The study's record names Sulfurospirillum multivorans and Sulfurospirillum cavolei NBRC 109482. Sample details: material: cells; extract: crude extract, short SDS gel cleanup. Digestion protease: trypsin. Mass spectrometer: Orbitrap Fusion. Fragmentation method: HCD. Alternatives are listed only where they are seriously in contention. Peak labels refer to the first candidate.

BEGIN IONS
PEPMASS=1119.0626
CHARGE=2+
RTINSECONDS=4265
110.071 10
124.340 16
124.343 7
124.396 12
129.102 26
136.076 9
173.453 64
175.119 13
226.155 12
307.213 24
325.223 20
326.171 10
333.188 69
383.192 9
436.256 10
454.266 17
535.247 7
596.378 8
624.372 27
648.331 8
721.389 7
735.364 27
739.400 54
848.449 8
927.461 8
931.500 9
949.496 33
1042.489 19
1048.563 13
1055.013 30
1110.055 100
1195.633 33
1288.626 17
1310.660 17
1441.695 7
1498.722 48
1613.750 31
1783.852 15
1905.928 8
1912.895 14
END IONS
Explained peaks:
y1: 175.12
b2: 226.16
b3-H2O: 307.21
b3: 325.22
internal PVE: 326.17
y3: 333.19
internal PVEG: 383.19
b4-H2O: 436.26
b4: 454.27
y5: 535.25
a6: 596.38
b6: 624.37
y6: 648.33
b7-H2O: 721.39
y7: 735.36
b7: 739.40
y8: 848.45
b9: 927.46
y9: 949.50
b10: 1042.49
y10: 1048.56
y20++: 1055.01
p-H2O++: 1110.06
y11: 1195.63
b12: 1288.63
y12: 1310.66
y13: 1441.70
y14: 1498.72
y15: 1613.75
y17: 1783.85
y18: 1912.90
Putative peptide: KPVEGIDGMDFVTLSLSDGTR (near certain)
Modified residues: none
Monoisotopic mass: 2236.1045 Da
Precursor error: +2.7 ppm
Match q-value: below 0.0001
Protein match: Periplasmic thioredoxin domain-containing protein (SMUL_2918, A0AA86AP81)
Organism: Sulfurospirillum multivorans
Measured neutral mass: 2236.111 Da